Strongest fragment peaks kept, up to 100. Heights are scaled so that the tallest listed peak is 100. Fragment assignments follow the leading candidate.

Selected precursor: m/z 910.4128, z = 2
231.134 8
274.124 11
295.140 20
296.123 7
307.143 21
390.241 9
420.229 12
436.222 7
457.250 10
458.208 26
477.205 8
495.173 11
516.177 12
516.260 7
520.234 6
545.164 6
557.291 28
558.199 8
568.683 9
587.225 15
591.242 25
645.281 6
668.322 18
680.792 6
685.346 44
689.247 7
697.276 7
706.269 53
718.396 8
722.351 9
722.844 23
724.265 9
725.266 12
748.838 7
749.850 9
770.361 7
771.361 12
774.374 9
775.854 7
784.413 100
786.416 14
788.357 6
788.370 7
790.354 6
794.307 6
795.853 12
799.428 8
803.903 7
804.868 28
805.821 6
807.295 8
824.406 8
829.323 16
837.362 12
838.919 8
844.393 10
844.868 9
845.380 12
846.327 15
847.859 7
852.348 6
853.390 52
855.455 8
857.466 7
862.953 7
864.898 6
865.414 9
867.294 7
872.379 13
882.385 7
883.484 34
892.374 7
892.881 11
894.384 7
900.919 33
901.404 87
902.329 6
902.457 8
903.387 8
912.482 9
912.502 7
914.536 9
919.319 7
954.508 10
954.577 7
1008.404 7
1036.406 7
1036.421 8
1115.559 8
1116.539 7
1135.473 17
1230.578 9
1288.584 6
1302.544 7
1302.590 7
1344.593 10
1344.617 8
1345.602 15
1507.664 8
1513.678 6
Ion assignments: y2 = 307.14; y3 = 420.23; y4 = 557.29; y5 = 685.35; y6 = 784.41; y13++ = 804.87; y14++ = 853.39; b9 = 1036.41; b10 = 1135.47; b13 = 1513.68; b14++ = 837.36; y5-NH3 = 668.32; y13-H2O++ = 795.85; y14-H2O++ = 844.39; y14-NH3++ = 844.87; b13-NH3++ = 748.84; precursor-H2O++ = 901.40
Proposed peptide: NPSYDDC[Carbamidomethyl]AIVQHIC[Carbamidomethyl]K (99%)
PTMs: carbamidomethylation on C7 and carbamidomethylation on C14
Formula: C76H118N22O26S2
Calculated mass: 1818.8029 Da
Intensity explained: 35%
Cleavages seen: 8 of 14
Order not fixed by the main ion series: S3-I9

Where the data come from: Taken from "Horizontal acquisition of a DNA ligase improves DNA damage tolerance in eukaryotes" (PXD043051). Species: Adineta vaga. The sample: material: whole animal soluble protein extract. Proteins were subjected to digestion with trypsin. Tandem mass spectra were obtained on timsTOF Pro.